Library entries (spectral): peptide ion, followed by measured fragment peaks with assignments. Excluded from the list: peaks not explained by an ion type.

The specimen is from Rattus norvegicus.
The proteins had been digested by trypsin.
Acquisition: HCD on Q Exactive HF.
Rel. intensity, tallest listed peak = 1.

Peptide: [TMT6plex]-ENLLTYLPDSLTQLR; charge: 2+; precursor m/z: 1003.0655
175.120 0.355 <y1>
230.170 0.396 <whole tag>
271.178 0.089 <y2-17>
331.222 0.085 <a1>
359.212 0.335 <b1>
473.257 0.436 <b2>
558.344 0.308 <a3>
586.346 0.578 <b3>
699.429 0.609 <b4>
717.427 1.000 <y6>
782.469 0.082 <b5-18>
800.473 0.479 <b5>
929.504 0.613 <y8>
945.521 0.196 <b6-18>
963.542 0.424 <b6>
994.058 0.178 <prec-18^2+>
994.540 0.313 <prec-17^2+>
1042.600 0.337 <y9>
1076.622 0.660 <b7>
1205.654 0.272 <y10>
1288.694 0.303 <b9>
1306.702 0.474 <y11>
1419.791 0.268 <y12>
1532.865 0.112 <y13>
1646.909 0.161 <y14>
Assignment confidence: 99%